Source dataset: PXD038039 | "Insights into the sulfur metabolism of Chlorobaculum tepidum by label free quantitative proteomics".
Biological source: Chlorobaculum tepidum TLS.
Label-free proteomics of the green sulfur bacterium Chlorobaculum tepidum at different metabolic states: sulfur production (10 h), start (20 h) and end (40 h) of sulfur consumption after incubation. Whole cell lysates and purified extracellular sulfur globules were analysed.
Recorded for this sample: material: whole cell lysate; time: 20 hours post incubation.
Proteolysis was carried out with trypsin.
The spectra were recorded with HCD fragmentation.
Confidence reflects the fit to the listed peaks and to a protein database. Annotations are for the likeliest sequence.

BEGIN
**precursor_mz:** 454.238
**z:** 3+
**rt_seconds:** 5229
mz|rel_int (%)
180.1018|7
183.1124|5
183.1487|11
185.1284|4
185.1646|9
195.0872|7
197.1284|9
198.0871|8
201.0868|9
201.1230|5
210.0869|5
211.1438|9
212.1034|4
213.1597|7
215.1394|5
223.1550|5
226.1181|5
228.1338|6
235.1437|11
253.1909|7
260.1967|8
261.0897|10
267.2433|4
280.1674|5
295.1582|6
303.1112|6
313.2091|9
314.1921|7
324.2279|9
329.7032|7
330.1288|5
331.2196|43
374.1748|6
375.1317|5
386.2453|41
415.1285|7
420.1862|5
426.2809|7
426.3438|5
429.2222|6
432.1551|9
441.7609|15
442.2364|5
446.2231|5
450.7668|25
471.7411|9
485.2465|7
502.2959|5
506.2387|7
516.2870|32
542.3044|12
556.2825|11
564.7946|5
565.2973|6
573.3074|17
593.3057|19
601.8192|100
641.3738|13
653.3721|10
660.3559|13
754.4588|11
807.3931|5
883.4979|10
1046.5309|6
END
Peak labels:
y2: 331.2196
y4 2+: 280.1674
y5 2+: 329.7032
y6 2+: 386.2453
y7 2+: 450.7668
y8 2+: 516.2870
y9 2+: 573.3074
y10 2+: 601.8192
y2-H2O: 313.2091
y2-NH3: 314.1921
y3-NH3: 429.2222
y4-NH3: 542.3044
y5-NH3: 641.3738
y6-NH3: 754.4588
y7-NH3: 883.4979
y7-H2O 2+: 441.7609
y9-NH3 2+: 564.7946
y10-NH3 2+: 593.3057
b3-H2O: 198.0871
int LV-CO: 185.1646
int LV: 213.1597
int ME: 261.0897
int GNM: 303.1112
int MEL: 374.1748
int NME: 375.1317
int GNME: 432.1551
y9-NH3 2+ M+1: 565.2973
Matches:
#1 GTGNMELVLDRR: 99%
Mods: none; Chemical formula: C55H97N19O19S; Monoisotopic mass: 1359.6929 Da; Share of listed intensity explained: 64%; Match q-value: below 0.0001; Organism: Chlorobaculum tepidum; Observed mass: 1359.692 Da; Stretches of unproven order: G1-T2, L9-D10